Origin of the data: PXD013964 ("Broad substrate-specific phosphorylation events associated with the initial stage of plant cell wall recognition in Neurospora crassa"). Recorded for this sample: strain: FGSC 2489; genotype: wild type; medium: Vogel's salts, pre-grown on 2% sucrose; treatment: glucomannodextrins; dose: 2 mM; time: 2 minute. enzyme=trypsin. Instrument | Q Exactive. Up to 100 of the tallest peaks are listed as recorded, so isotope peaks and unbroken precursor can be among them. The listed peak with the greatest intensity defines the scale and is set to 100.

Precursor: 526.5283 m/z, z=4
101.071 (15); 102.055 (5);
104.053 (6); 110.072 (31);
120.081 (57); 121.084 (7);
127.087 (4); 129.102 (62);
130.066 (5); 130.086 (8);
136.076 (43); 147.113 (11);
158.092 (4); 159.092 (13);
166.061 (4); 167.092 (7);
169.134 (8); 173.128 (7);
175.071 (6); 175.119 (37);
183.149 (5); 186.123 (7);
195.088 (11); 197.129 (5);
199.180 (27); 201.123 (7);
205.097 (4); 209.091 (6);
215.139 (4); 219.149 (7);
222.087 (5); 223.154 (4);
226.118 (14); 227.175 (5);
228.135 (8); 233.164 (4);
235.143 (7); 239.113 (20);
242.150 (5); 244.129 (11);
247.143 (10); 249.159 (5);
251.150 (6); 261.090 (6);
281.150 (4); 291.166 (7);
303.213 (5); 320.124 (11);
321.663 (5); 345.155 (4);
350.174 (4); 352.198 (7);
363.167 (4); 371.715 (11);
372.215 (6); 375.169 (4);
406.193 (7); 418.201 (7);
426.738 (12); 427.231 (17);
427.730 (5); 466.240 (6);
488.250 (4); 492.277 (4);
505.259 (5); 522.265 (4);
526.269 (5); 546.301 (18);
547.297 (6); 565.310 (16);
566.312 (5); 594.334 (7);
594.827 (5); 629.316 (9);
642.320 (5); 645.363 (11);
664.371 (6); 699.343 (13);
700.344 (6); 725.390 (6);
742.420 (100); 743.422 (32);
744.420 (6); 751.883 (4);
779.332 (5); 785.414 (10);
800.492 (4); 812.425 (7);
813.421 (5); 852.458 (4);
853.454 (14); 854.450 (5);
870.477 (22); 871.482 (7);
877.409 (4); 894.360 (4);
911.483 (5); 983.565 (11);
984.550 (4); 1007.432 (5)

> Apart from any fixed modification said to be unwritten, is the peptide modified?
No modifications to list.

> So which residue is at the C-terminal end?
Residue: arginine (R).

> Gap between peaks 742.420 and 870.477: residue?
Difference 128.057, in line with glutamine (Q) (residue mass 128.059).

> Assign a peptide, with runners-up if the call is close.
ILDKMEADGFIQPVKQDR
Assignment confidence: secure
Other candidates: none close

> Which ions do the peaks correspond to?
Q immonium = 101.071 | E immonium = 102.055 | M immonium = 104.053 | F immonium = 120.081 | F immonium M+1 = 121.084 | y(1)-NH3 = 158.092 | y(1) = 175.119 | a(2) = 199.180 | b(2) = 227.175 | int(DGF) = 320.124 | y(6)++ = 371.715 | y(6)++ M+1 = 372.215 | int(DKM) = 375.169 | y(3) = 418.201 | y(7)-H2O++ = 426.738 | y(7)-NH3++ = 427.231 | y(7)-NH3++ M+1 = 427.730 | int(LDKM) = 488.250 | y(8)++ = 492.277 | prec-NH3++++ = 522.265 | y(4) = 546.301 | y(10)++ = 594.334 | y(5) = 645.363 | y(6)-NH3 = 725.390 | y(6) = 742.420 | y(6) M+1 = 743.422 | y(6) M+2 = 744.420 | y(13)++ = 751.883 | y(7)-H2O = 852.458 | y(7)-NH3 = 853.454 | y(7)-NH3 M+1 = 854.450 | y(7) = 870.477 | y(7) M+1 = 871.482 | y(8) = 983.565

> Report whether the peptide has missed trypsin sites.
The missed-cleavage count is 2, with no cut after K4 and K15.

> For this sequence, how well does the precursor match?
Calculated m/z 526.5280 implies an error of +0.5 ppm.